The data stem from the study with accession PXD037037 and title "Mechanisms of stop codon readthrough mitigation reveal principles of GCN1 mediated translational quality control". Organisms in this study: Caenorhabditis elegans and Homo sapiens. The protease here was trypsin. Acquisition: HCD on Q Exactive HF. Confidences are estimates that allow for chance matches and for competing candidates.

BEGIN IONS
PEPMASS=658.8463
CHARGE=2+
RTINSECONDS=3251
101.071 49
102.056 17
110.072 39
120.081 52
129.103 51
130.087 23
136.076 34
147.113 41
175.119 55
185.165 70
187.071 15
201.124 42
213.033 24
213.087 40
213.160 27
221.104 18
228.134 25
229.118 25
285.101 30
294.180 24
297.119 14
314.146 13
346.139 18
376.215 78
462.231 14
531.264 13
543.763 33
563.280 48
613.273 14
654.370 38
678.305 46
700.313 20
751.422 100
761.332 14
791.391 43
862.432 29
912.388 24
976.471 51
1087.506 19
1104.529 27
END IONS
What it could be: {"IVQNALDTASER": "99%"}
Formula: C54H93N17O21
Calculated mass: 1315.6732 Da
Error: +3.7 ppm
Share of listed intensity explained: 40%
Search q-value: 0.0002
Species: Caenorhabditis elegans
Neutral mass: 1315.678 Da
Peak annotations: 101.071 = Imm-Q; 102.056 = Imm-E; 175.119 = y1; 185.165 = a2; 213.160 = b2; 314.146 = int(QNA); 462.231 = y4; 543.763 = y10-H2O++; 563.280 = y5; 678.305 = y6; 791.391 = y7; 862.432 = y8; 976.471 = y9; 1087.506 = y10-NH3; 1104.529 = y10